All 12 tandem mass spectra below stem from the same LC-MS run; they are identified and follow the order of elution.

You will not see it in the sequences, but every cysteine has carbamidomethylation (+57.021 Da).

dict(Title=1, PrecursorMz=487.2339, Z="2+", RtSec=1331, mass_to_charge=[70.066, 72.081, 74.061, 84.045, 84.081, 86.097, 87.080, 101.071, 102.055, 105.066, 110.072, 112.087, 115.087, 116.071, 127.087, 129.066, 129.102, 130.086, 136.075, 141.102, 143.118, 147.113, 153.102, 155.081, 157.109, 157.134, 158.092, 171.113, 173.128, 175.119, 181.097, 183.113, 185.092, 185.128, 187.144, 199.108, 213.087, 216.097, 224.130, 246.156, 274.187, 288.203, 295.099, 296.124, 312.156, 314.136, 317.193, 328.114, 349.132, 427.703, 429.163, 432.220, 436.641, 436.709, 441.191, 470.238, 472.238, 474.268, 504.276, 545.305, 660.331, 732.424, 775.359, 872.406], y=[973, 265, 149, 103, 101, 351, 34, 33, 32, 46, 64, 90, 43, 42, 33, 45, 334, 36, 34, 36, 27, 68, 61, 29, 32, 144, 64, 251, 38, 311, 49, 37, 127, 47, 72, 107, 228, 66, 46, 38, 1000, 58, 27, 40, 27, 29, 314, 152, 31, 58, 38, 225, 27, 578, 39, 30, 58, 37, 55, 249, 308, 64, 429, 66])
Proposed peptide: TPDDLDAAR
Confidence: 0.99
Not ruled out: none
Ion assignments:
- immonium P, 70.066
- a1, 74.061
- immonium L/I, 86.097
- immonium R-NH3, 112.087
- y1-H2O, 157.109
- y1-NH3, 158.092
- a2, 171.113
- y1, 175.119
- b2-H2O, 181.097
- internal PD-CO, 185.092
- b2, 199.108
- internal PD, 213.087
- y2, 246.156
- b3-H2O, 296.124
- b3, 314.136
- y3, 317.193
- internal PDD, 328.114
- y8-H2O(2+), 427.703
- b4, 429.163
- y4, 432.220
- y8(2+), 436.709
- y5, 545.305
- y6, 660.331
- y7, 775.359
- y8, 872.406

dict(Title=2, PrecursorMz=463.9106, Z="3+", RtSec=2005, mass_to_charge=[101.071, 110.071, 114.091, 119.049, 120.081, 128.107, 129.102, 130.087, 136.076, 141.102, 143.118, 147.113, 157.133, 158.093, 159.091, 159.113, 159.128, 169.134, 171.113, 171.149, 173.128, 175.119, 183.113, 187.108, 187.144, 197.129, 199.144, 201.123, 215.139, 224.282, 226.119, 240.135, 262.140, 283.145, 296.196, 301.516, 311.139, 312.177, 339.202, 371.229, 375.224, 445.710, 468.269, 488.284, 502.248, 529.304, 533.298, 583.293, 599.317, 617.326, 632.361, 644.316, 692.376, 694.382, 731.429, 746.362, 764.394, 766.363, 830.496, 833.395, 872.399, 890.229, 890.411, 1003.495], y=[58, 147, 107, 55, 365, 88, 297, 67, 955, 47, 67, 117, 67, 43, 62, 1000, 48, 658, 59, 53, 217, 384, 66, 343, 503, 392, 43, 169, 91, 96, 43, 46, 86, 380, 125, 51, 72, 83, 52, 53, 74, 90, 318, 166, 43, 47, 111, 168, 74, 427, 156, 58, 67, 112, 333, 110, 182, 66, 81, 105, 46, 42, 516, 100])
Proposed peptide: SVVTIGSYDGVHR
Confidence: 0.99
Not ruled out: none
Ion assignments:
- immonium H, 110.071
- immonium Y, 136.076
- internal IG-CO, 143.118
- y1-NH3, 158.093
- a2, 159.113
- internal IG, 171.113
- internal VV-CO, 171.149
- internal VT-CO, 173.128
- y1, 175.119
- internal VT-H2O, 183.113
- b2, 187.108
- internal TI-CO, 187.144
- internal TI-H2O, 197.129
- internal VV, 199.144
- internal VT, 201.123
- internal TI, 215.139
- y5-H2O(2+), 283.145
- y2, 312.177
- internal VTIG, 371.229
- y8(2+), 445.710
- y4, 468.269
- y9(2+), 502.248
- y5, 583.293
- y6, 746.362
- y7, 833.395
- y8-H2O, 872.399
- y8, 890.411
- y9, 1003.495

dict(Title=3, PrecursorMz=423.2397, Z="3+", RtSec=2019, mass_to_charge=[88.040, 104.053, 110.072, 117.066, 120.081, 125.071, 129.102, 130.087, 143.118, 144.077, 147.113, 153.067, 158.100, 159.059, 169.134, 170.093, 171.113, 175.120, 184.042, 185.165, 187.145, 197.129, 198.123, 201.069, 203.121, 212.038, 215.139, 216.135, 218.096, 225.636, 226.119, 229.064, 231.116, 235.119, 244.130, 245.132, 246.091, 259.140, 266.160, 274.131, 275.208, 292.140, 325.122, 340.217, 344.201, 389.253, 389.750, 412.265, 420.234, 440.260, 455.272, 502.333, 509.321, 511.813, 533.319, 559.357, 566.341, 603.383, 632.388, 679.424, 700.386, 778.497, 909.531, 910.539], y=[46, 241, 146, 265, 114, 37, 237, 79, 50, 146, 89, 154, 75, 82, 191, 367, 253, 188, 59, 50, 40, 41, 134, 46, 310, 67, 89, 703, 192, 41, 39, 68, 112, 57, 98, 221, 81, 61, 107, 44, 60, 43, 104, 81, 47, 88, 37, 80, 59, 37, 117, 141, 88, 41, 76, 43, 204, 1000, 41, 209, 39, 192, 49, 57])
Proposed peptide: NMIMVLGPHKK
Confidence: 0.99
Not ruled out: none
Ion assignments:
- immonium M, 104.053
- immonium H, 110.072
- y1-H2O, 129.102
- y1-NH3, 130.087
- y1, 147.113
- y3-NH3(2+), 198.123
- a2, 218.096
- b2-NH3, 229.064
- b2, 246.091
- y2, 275.208
- internal GPH, 292.140
- y6(2+), 340.217
- internal IMV, 344.201
- y7(2+), 389.750
- y3, 412.265
- internal GPHK, 420.234
- y8(2+), 455.272
- y4, 509.321
- y9(2+), 511.813
- y5, 566.341
- y6, 679.424
- y7, 778.497
- y8, 909.531

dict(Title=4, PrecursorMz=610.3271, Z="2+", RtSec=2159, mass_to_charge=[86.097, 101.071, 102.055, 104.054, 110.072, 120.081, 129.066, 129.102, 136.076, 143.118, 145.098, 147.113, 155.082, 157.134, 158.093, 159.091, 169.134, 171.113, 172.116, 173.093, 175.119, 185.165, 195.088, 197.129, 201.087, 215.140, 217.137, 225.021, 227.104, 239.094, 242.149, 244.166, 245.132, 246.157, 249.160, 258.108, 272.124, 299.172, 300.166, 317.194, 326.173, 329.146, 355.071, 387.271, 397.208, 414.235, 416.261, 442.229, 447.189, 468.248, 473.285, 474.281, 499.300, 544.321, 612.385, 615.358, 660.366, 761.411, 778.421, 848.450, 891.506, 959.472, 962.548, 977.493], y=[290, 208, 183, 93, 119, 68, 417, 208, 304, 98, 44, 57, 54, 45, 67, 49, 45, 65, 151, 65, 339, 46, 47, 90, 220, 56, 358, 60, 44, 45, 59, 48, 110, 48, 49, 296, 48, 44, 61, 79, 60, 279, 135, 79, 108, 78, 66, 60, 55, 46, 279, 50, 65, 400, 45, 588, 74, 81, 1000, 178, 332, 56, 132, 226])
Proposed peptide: GAEALYAAGVAAR
Confidence: 0.99
Not ruled out: none
Ion assignments:
- immonium L/I, 86.097
- a2, 101.071
- immonium E, 102.055
- b2, 129.066
- immonium Y, 136.076
- internal VA-CO, 143.118
- y1-NH3, 158.093
- internal VA, 171.113
- internal AE-CO, 173.093
- y1, 175.119
- internal AE, 201.087
- internal VAA, 242.149
- y2, 246.157
- b3, 258.108
- internal AEA, 272.124
- internal AAGV, 299.172
- y3-NH3, 300.166
- y3, 317.194
- b4, 329.146
- a5, 414.235
- y4, 416.261
- b5, 442.229
- y5, 473.285
- y6, 544.321
- y7, 615.358
- y8, 778.421
- y9, 891.506
- y10, 962.548

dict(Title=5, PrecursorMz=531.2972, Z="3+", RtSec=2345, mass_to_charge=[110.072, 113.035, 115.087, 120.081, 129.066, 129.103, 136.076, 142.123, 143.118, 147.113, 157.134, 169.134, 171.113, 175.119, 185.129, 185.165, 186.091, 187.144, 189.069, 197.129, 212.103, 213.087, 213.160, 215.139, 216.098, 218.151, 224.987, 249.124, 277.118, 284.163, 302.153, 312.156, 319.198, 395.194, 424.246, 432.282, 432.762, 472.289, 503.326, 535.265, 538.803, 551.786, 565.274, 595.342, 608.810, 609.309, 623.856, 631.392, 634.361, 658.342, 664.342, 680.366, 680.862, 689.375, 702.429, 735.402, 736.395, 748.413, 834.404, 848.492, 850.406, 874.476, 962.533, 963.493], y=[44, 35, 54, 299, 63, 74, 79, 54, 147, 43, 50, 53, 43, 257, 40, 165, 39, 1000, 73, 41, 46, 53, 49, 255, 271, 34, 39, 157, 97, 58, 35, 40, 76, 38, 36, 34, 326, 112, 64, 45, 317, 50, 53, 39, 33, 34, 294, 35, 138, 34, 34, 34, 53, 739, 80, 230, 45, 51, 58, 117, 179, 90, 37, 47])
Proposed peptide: TLMGLPDVHRPTVR
Confidence: 0.99
Not ruled out: none
Ion assignments:
- immonium H, 110.072
- internal GL-CO, 143.118
- internal GL, 171.113
- y1, 175.119
- a2, 187.144
- internal MG, 189.069
- b2-H2O, 197.129
- internal PD, 213.087
- b2, 215.139
- internal LMG, 302.153
- internal PDV, 312.156
- y7-NH3(2+), 424.246
- y7(2+), 432.762
- y4, 472.289
- y9(2+), 538.803
- y10(2+), 595.342
- y11(2+), 623.856
- y12-H2O(2+), 680.366
- y12-NH3(2+), 680.862
- y12(2+), 689.375

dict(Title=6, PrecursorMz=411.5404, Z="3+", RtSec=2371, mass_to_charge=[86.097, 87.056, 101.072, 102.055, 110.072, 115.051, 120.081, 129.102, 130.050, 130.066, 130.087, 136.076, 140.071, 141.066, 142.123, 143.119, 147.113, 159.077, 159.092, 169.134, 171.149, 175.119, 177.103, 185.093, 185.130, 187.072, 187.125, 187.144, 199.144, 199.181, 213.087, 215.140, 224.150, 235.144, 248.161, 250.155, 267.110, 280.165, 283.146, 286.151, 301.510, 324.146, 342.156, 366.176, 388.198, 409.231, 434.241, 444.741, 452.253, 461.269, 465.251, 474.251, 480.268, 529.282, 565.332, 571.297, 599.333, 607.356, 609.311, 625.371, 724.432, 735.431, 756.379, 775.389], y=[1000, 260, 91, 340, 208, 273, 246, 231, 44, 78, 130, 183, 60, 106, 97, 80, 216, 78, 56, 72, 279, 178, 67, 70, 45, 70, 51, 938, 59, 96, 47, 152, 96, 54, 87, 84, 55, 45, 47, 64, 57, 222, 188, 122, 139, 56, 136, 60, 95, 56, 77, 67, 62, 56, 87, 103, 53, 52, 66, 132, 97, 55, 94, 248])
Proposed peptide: GGETIGFHWTK
Confidence: 0.99
Not ruled out: none
Ion assignments:
- immonium L/I, 86.097
- a2, 87.056
- immonium E, 102.055
- immonium H, 110.072
- b2, 115.051
- immonium F, 120.081
- y1-H2O, 129.102
- y1-NH3, 130.087
- y1, 147.113
- immonium W, 159.092
- y2, 248.161
- y4(2+), 286.151
- internal GFH, 342.156
- y6(2+), 388.198
- y3, 434.241
- y7(2+), 444.741
- y4, 571.297
- y6, 775.389

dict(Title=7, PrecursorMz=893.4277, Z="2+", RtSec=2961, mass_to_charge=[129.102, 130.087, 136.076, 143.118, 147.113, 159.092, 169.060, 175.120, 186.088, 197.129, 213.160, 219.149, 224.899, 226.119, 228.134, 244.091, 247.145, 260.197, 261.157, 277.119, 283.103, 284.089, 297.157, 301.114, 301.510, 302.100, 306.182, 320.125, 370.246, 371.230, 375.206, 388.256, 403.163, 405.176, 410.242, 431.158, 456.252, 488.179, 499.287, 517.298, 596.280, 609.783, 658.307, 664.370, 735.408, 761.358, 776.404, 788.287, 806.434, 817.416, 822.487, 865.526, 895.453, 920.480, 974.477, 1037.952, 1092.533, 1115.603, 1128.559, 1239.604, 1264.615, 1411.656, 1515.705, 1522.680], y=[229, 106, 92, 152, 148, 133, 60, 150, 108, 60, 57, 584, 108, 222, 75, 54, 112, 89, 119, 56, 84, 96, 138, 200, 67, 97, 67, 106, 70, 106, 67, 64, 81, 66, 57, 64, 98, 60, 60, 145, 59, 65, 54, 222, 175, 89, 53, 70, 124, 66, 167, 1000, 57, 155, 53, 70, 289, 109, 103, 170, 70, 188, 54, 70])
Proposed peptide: FVQGDFGDNAAFEQLK
Confidence: 0.99
Not ruled out: none
Ion assignments:
- y1-H2O, 129.102
- y1-NH3, 130.087
- y1, 147.113
- a2, 219.149
- b2, 247.145
- y2, 260.197
- internal QGD, 301.114
- internal GDF, 320.125
- y3-H2O, 370.246
- y3-NH3, 371.230
- b3, 375.206
- y3, 388.256
- internal FEQ, 405.176
- y4-H2O, 499.287
- y4, 517.298
- y5, 664.370
- y6, 735.408
- y14-H2O(2+), 761.358
- y7, 806.434
- y8, 920.480
- y10, 1092.533
- y11, 1239.604
- y13, 1411.656
- y14-NH3, 1522.680

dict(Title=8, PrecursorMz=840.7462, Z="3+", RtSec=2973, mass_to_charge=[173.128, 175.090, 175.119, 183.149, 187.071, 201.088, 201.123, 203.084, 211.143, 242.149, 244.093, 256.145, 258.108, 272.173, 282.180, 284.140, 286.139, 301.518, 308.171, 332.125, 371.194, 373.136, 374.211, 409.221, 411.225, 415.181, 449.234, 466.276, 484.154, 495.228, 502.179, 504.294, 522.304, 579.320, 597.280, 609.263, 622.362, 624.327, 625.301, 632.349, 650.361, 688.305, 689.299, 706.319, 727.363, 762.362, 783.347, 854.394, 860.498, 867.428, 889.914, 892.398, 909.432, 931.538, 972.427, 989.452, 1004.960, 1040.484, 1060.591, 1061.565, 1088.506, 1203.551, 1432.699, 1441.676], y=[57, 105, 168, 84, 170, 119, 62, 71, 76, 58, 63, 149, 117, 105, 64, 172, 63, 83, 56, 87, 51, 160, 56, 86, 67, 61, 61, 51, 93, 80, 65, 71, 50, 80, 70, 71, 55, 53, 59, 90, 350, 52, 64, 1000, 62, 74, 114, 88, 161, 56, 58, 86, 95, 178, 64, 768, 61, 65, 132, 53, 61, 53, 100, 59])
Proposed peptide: AVHTLGAPLEAGEADVPWPCNSTK
Confidence: 0.95
Not ruled out: none
Ion assignments:
- internal PL-CO, 183.149
- internal GE, 187.071
- internal EA, 201.088
- internal PL, 211.143
- internal LGA, 242.149
- internal PW-CO, 256.145
- internal EAG, 258.108
- internal APL, 282.180
- internal PW, 284.140
- internal ADV, 286.139
- b3, 308.171
- internal LEAG, 371.194
- internal GEAD, 373.136
- b8(2+), 374.211
- b4, 409.221
- internal APLE, 411.225
- internal EADV, 415.181
- y4, 449.234
- y8(2+), 495.228
- b5-H2O, 504.294
- b5, 522.304
- b6, 579.320
- y5, 609.263
- a7, 622.362
- b7-H2O, 632.349
- b7, 650.361
- y6-H2O, 688.305
- y6-NH3, 689.299
- y6, 706.319
- b9, 860.498
- y7, 892.398
- y8-NH3, 972.427
- y8, 989.452
- b11, 1060.591
- y9, 1088.506
- y10, 1203.551
- b15, 1432.699

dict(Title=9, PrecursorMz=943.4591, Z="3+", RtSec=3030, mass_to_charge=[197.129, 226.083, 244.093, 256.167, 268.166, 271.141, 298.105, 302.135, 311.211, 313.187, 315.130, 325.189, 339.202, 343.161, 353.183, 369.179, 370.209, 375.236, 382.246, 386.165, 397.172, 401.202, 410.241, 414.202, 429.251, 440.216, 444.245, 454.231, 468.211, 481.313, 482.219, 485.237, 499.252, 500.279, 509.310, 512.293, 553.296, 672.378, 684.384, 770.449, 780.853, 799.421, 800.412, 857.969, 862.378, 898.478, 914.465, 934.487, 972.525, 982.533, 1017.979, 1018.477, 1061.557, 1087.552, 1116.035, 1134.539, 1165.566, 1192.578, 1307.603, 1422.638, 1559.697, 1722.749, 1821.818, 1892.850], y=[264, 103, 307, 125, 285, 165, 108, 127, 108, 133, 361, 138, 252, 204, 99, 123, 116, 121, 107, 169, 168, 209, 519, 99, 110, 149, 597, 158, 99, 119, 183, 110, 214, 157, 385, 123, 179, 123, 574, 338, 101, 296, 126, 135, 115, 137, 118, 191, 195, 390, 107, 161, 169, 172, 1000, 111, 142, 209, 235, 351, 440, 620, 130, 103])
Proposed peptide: LAANEVPVAAAVYHDDMYVDTAHSLR
Confidence: 0.99
Not ruled out: none
Ion assignments:
- b3, 256.167
- internal PVA, 268.166
- internal VAAA, 313.187
- internal ANE, 315.130
- internal PVAA, 339.202
- internal NEV, 343.161
- b4-NH3, 353.183
- b4, 370.209
- y3, 375.236
- internal AANE, 386.165
- internal PVAAA, 410.241
- internal ANEV, 414.202
- internal NEVP, 440.216
- b5-NH3, 482.219
- b5, 499.252
- internal PVAAAV, 509.310
- y4, 512.293
- y6, 684.384
- y7, 799.421
- y8, 898.478
- y18(2+), 1017.979
- y18(2+) iso1, 1018.477
- y9, 1061.557
- y20(2+), 1116.035
- y21(2+), 1165.566
- y10, 1192.578
- y11, 1307.603
- y12, 1422.638
- y13, 1559.697
- y14, 1722.749
- y15, 1821.818
- y16, 1892.850

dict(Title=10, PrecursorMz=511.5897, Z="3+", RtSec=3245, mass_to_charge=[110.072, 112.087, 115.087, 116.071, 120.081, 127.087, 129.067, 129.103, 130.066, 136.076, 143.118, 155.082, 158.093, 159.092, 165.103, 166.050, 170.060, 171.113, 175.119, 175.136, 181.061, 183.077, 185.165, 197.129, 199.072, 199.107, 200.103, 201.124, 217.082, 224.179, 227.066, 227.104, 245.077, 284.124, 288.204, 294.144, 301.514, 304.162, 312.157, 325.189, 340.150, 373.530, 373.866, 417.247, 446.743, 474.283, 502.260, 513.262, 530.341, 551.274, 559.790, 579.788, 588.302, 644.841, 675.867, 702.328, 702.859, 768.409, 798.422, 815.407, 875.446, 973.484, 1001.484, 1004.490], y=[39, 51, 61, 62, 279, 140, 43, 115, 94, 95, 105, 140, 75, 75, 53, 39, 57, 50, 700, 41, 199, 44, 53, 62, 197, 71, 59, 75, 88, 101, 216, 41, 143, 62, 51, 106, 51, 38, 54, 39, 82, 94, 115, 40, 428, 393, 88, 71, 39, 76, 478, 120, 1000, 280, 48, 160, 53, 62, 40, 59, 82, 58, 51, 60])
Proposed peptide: EDLGPEFRDWLR
Confidence: 0.99
Not ruled out: none
Ion assignments:
- immonium R-NH3, 112.087
- immonium F, 120.081
- internal GP-CO, 127.087
- internal LG-CO, 143.118
- internal GP, 155.082
- y1-NH3, 158.093
- immonium W, 159.092
- internal LG, 171.113
- y1, 175.119
- internal PE-CO, 199.107
- a2, 217.082
- b2-H2O, 227.066
- internal PE, 227.104
- b2, 245.077
- internal GPE, 284.124
- y2, 288.204
- b3-H2O, 340.150
- y6(2+), 446.743
- y3, 474.283
- y7-H2O(2+), 502.260
- y8-NH3(2+), 551.274
- y8(2+), 559.790
- y9-NH3(2+), 579.788
- y9(2+), 588.302
- y10(2+), 644.841
- y6-NH3, 875.446
- y7-NH3, 1004.490

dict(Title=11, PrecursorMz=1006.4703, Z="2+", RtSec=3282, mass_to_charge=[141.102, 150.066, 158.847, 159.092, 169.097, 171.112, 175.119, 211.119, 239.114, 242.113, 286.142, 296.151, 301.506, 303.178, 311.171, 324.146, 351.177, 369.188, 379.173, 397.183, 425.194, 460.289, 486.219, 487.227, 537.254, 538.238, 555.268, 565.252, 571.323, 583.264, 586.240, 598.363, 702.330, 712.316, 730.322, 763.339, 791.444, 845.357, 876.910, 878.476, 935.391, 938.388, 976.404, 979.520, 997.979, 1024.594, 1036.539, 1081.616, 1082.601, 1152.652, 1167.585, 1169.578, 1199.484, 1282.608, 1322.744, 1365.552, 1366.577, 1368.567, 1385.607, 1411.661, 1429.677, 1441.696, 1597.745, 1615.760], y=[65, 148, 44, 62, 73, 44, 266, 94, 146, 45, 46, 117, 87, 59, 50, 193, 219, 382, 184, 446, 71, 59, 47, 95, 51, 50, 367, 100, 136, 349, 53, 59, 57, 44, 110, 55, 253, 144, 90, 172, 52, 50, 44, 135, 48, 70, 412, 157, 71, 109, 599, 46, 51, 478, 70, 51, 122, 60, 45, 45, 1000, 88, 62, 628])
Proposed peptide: GTTHWFDMGTSPSFTAIR
Confidence: 0.99
Not ruled out: none
Ion assignments:
- immonium W, 159.092
- y1, 175.119
- internal TH-CO, 211.119
- internal TH, 239.114
- b3-H2O, 242.113
- internal TSP, 286.142
- internal HW-CO, 296.151
- internal HW, 324.146
- a4, 369.188
- b4-H2O, 379.173
- b4, 397.183
- internal THW, 425.194
- y4, 460.289
- a5, 555.268
- b5-H2O, 565.252
- b5, 583.264
- internal HWFD, 586.240
- b6-H2O, 712.316
- b6, 730.322
- y7, 791.444
- b7, 845.357
- y15(2+), 876.910
- y8, 878.476
- b8, 976.404
- y9, 979.520
- y10, 1036.539
- y11, 1167.585
- y12, 1282.608
- y13-H2O, 1411.661
- y13, 1429.677
- y14-H2O, 1597.745
- y14, 1615.760

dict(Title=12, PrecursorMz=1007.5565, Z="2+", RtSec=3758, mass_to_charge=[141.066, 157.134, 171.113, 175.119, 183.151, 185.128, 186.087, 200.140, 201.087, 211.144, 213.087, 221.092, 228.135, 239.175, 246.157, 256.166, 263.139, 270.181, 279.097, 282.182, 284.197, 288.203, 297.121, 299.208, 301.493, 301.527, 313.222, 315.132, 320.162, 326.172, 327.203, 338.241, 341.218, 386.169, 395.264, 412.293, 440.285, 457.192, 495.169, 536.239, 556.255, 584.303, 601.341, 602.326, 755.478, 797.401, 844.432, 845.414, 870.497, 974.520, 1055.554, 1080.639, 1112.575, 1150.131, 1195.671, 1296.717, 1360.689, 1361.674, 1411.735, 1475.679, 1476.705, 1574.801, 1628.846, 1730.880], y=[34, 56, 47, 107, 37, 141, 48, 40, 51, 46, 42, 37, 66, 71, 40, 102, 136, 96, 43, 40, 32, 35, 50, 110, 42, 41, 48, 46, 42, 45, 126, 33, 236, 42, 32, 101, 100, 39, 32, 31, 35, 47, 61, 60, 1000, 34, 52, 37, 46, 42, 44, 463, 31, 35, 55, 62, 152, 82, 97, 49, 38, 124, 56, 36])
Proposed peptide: IAVGVYDTDPIDPGTLVLR
Confidence: 0.90
Not ruled out: none
Ion assignments:
- a2, 157.134
- internal AV, 171.113
- y1, 175.119
- internal PI-CO, 183.151
- b2, 185.128
- internal PI, 211.144
- internal DP, 213.087
- internal AVG, 228.135
- internal VGV, 256.166
- internal VY, 263.139
- internal YD, 279.097
- b3, 284.197
- y2, 288.203
- a4, 313.222
- internal GVY, 320.162
- internal DPI, 326.172
- internal AVGV, 327.203
- b4, 341.218
- a5, 412.293
- b5, 440.285
- internal YDTD, 495.169
- y7, 755.478
- y8, 870.497
- y10, 1080.639
- y11, 1195.671
- y12, 1296.717
- y13, 1411.735
- y14, 1574.801
- y16, 1730.880

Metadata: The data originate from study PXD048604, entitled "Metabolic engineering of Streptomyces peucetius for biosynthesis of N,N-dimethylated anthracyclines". Sample organism: Streptomyces peucetius subsp. caesius. Biomass lysed in SDS buffer, chloroform-methanol precipitation, RapiGest, DTT/iodoacetamide, trypsin digestion, StageTip C18 desalting; nanoLC (HSS T3 C18) on Q Exactive HF, positive DDA, MaxQuant LFQ. Proteins were cut into peptides with trypsin. The fragmentation method was HCD, and the measurements were made on Q Exactive HF.